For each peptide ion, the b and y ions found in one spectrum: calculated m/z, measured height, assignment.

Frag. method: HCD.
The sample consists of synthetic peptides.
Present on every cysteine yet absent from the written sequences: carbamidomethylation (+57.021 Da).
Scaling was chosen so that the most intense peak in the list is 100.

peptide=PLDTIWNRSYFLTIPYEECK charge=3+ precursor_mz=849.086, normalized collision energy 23
* 147.113:1 <y1>
* 211.144:6 <b2>
* 307.143:3 <y2>
* 326.171:6 <b3>
* 413.176:13 <y6++>
* 427.219:4 <b4>
* 436.186:2 <y3>
* 469.718:2 <y7++>
* 498.767:1 <b8++>
* 520.242:1 <y8++>
* 540.303:6 <b5>
* 542.283:1 <b9++>
* 576.784:1 <y9++>
* 623.814:8 <b10++>
* 650.318:1 <y10++>
* 697.349:18 <b11++>
* 726.382:1 <b6>
* 728.292:3 <y5>
* 753.891:16 <b12++>
* 804.414:29 <b13++>
* 825.345:100 <y6>
* 840.425:4 <b7>
* 860.956:13 <b14++>
* 910.438:4 <y14++>
* 938.429:11 <y7>
* 996.526:2 <b8>
* 1003.477:13 <y15++>
* 1039.476:17 <y8>
* 1060.020:4 <y16++>
* 1110.543:4 <y17++>
* 1152.561:5 <y9>
* 1168.057:12 <y18++>
* 1224.599:2 <y19++>
* 1246.621:3 <b10>
* 1299.629:4 <y10>
* 1393.690:1 <b11>
* 1607.822:1 <b13>
* 1720.906:1 <b14>

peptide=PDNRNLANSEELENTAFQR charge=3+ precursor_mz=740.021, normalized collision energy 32
* 175.119:29 <y1>
* 213.087:10 <b2>
* 299.141:3 <b5++>
* 303.178:13 <y2>
* 327.130:6 <b3>
* 355.683:10 <b6++>
* 368.690:3 <y6++>
* 391.201:13 <b7++>
* 433.212:8 <y7++>
* 448.223:28 <b8++>
* 450.246:33 <y3>
* 483.231:21 <b4>
* 491.739:14 <b9++>
* 521.283:44 <y4>
* 556.260:20 <b10++>
* 597.274:17 <b5>
* 620.781:38 <b11++>
* 622.331:39 <y5>
* 677.323:9 <b12++>
* 710.358:19 <b6>
* 736.374:90 <y6>
* 781.395:43 <b7>
* 849.390:8 <b15++>
* 865.416:100 <y7>
* 868.416:4 <y15++>
* 895.438:37 <b8>
* 978.500:55 <y8>
* 982.470:13 <b9>
* 1003.488:8 <y17++>
* 1107.543:33 <y9>
* 1111.513:19 <b10>
* 1236.585:10 <y10>
* 1240.555:29 <b11>
* 1323.618:8 <y11>
* 1353.639:7 <b12>
* 1437.661:5 <y12>
* 1482.682:6 <b13>

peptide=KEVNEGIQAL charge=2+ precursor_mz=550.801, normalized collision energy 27
* 132.102:55 <y1>
* 203.139:77 <y2>
* 258.145:3 <b2>
* 300.653:4 <b5++>
* 329.164:16 <b6++>
* 331.198:16 <y3>
* 357.213:14 <b3>
* 385.706:25 <b7++>
* 444.282:1 <y4>
* 449.735:22 <b8++>
* 471.256:8 <b4>
* 485.254:30 <b9++>
* 501.303:1 <y5>
* 600.299:14 <b5>
* 630.346:1 <y6>
* 657.320:77 <b6>
* 744.389:2 <y7>
* 770.404:100 <b7>
* 898.463:97 <b8>
* 969.500:41 <b9>

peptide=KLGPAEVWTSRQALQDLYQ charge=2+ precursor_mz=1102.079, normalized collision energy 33
* 147.076:100 <y1>
* 242.186:12 <b2>
* 299.208:14 <b3>
* 310.140:53 <y2>
* 423.224:6 <y3>
* 467.298:6 <b5>
* 596.340:24 <b6>
* 695.409:21 <b7>
* 712.886:10 <b13++>
* 769.428:14 <b14++>
* 779.393:8 <y6>
* 833.457:19 <b15++>
* 881.488:8 <b8>
* 890.971:100 <b16++>
* 947.513:44 <b17++>
* 1029.044:68 <b18++>
* 1038.031:8 <y18++>
* 1221.622:8 <y10>
* 1322.670:10 <y11>
* 1508.749:8 <y12>

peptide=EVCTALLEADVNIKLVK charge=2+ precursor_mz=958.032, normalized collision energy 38
* 147.113:44 <y1>
* 229.118:46 <b2>
* 246.181:34 <y2>
* 359.265:38 <y3>
* 389.149:49 <b3>
* 487.360:100 <y4>
* 490.197:13 <b4>
* 561.234:33 <b5>
* 600.444:28 <y5>
* 674.318:8 <b6>
* 714.487:40 <y6>
* 813.556:41 <y7>
* 928.583:19 <y8>
* 999.620:46 <y9>
* 1128.662:54 <y10>
* 1241.746:57 <y11>
* 1354.830:29 <y12>
* 1425.868:9 <y13>

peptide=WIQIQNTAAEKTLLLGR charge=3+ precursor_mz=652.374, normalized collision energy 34
* 175.119:21 <y1>
* 232.140:34 <y2>
* 300.171:60 <b2>
* 345.224:38 <y3>
* 400.771:11 <y7++>
* 428.229:37 <b3>
* 458.309:48 <y4>
* 465.293:4 <y8++>
* 500.811:10 <y9++>
* 536.330:16 <y10++>
* 541.313:3 <b4>
* 571.393:36 <y5>
* 586.854:22 <y11++>
* 643.875:46 <y12++>
* 672.440:99 <y6>
* 707.904:68 <y13++>
* 764.446:100 <y14++>
* 800.535:65 <y7>
* 828.476:65 <y15++>
* 885.018:30 <y16++>
* 929.578:59 <y8>
* 1000.615:90 <y9>
* 1071.652:78 <y10>
* 1155.579:4 <b10>
* 1172.700:49 <y11>
* 1286.743:64 <y12>
* 1414.801:37 <y13>
* 1527.885:6 <y14>

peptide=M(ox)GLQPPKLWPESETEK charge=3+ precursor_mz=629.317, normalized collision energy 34
* 147.113:31 <y1>
* 205.064:36 <b2>
* 276.155:7 <y2>
* 318.148:51 <b3>
* 377.203:17 <y3>
* 410.190:18 <y7++>
* 441.249:2 <b8++>
* 446.207:11 <b4>
* 506.246:5 <y4>
* 543.260:2 <b5>
* 593.278:22 <y5>
* 623.819:4 <y10++>
* 672.346:12 <y11++>
* 720.872:69 <y12++>
* 722.320:12 <y6>
* 768.407:2 <b7>
* 819.373:100 <y7>
* 869.954:4 <y15++>
* 881.491:6 <b8>
* 1005.452:23 <y8>
* 1067.571:2 <b9>
* 1118.536:10 <y9>
* 1246.631:2 <y10>
* 1343.684:8 <y11>
* 1440.737:3 <y12>

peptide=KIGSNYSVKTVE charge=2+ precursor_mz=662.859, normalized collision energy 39
* 148.060:100 <y1>
* 242.186:46 <b2>
* 247.129:82 <y2>
* 299.208:13 <b3>
* 348.177:9 <y3>
* 375.693:5 <b7++>
* 386.240:10 <b4>
* 476.271:90 <y4>
* 500.283:27 <b5>
* 539.798:32 <b10++>
* 575.340:24 <y5>
* 662.372:11 <y6>
* 663.346:40 <b6>
* 750.378:50 <b7>
* 825.435:4 <y7>
* 849.446:84 <b8>
* 977.541:23 <b9>
* 1083.532:9 <y10>
* 1196.616:3 <y11>

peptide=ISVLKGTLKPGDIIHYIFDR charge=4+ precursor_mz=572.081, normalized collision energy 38
* 175.119:50 <y1>
* 201.123:30 <b2>
* 290.146:4 <y2>
* 300.192:15 <b3>
* 413.276:3 <b4>
* 425.714:53 <y6++>
* 437.214:32 <y3>
* 449.235:16 <y11+++>
* 482.256:7 <y7++>
* 524.987:3 <b15+++>
* 538.798:5 <y8++>
* 550.298:53 <y4>
* 582.318:3 <y15+++>
* 596.311:6 <y9++>
* 605.364:9 <b12++>
* 624.822:19 <y10++>
* 625.016:18 <y16+++>
* 662.711:12 <y17+++>
* 673.349:79 <y11++>
* 695.733:6 <y18+++>
* 699.440:13 <b7>
* 713.362:100 <y5>
* 724.744:12 <y19+++>
* 737.396:18 <y12++>
* 793.938:4 <y13++>
* 812.524:5 <b8>
* 844.462:4 <y14++>
* 850.421:78 <y6>
* 872.973:14 <y15++>
* 937.020:10 <y16++>
* 963.505:23 <y7>
* 993.562:4 <y17++>
* 1076.589:9 <y8>
* 1191.616:3 <y9>
* 1209.720:3 <b12>
* 1248.637:7 <y10>
* 1322.804:2 <b13>
* 1345.690:32 <y11>

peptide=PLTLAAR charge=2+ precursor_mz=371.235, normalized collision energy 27
* 175.119:8 <y1>
* 211.144:22 <b2>
* 246.156:1 <y2>
* 312.192:6 <b3>
* 317.193:8 <y3>
* 430.277:15 <y4>
* 531.325:100 <y5>
* 644.409:43 <y6>

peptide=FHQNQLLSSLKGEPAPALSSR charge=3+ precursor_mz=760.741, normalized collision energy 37
* 175.119:10 <y1>
* 262.151:3 <y2>
* 285.135:79 <b2>
* 315.682:9 <y6++>
* 328.151:4 <b5++>
* 349.183:6 <y3>
* 351.201:2 <y7++>
* 384.693:3 <b6++>
* 399.727:2 <y8++>
* 413.193:18 <b3>
* 462.267:6 <y4>
* 527.236:5 <b4>
* 533.304:6 <y5>
* 556.807:7 <y11++>
* 630.357:36 <y6>
* 655.295:13 <b5>
* 700.381:1 <y14++>
* 701.394:7 <y7>
* 756.923:1 <y15++>
* 768.379:13 <b6>
* 798.447:100 <y8>
* 813.465:1 <y16++>
* 881.463:7 <b7>
* 927.489:8 <y9>
* 934.515:2 <y18++>
* 968.495:2 <b8>
* 984.511:57 <y10>
* 998.545:2 <y19++>
* 1055.527:2 <b9>
* 1112.606:16 <y11>
* 1168.611:2 <b10>
* 1225.690:4 <y12>
* 1312.722:5 <y13>
* 1399.754:9 <y14>
* 1512.838:4 <y15>
* 1625.922:2 <y16>

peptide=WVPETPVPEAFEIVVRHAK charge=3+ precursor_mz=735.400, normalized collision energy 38
* 147.113:54 <y1>
* 218.150:7 <y2>
* 286.155:5 <b2>
* 355.209:13 <y3>
* 511.310:19 <y4>
* 585.343:13 <y10++>
* 610.378:23 <y5>
* 698.391:100 <y12++>
* 709.447:35 <y6>
* 747.925:7 <y13++>
* 796.451:17 <y14++>
* 822.531:37 <y7>
* 846.975:6 <y15++>
* 951.573:26 <y8>
* 1098.642:30 <y9>
* 1169.679:28 <y10>
* 1395.774:82 <y12>

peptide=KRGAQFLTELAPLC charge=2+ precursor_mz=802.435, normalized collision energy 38
* 179.048:100 <y1>
* 285.203:4 <b2>
* 292.133:57 <y2>
* 342.225:1 <b3>
* 389.185:84 <y3>
* 401.240:5 <b7++>
* 413.262:3 <b4>
* 451.764:4 <b8++>
* 460.222:12 <y4>
* 516.285:12 <b9++>
* 541.320:8 <b5>
* 572.827:2 <b10++>
* 608.346:1 <b11++>
* 656.872:1 <b12++>
* 688.389:7 <b6>
* 801.473:8 <b7>
* 902.521:3 <b8>
* 1031.563:37 <b9>
* 1144.647:15 <b10>
* 1215.684:22 <b11>
* 1312.737:1 <b12>

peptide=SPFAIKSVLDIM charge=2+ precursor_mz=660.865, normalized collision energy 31
* 150.058:54 <y1>
* 185.092:22 <b2>
* 263.142:33 <y2>
* 332.160:18 <b3>
* 378.169:1 <y3>
* 403.198:36 <b4>
* 472.284:2 <b9++>
* 491.253:1 <y4>
* 516.282:32 <b5>
* 529.798:51 <b10++>
* 586.340:4 <b11++>
* 617.349:1 <y11++>
* 644.377:9 <b6>
* 731.409:8 <b7>
* 805.449:9 <y7>
* 830.477:14 <b8>
* 918.533:8 <y8>
* 943.561:16 <b9>
* 989.570:8 <y9>
* 1058.588:100 <b10>
* 1136.638:7 <y10>
* 1171.672:10 <b11>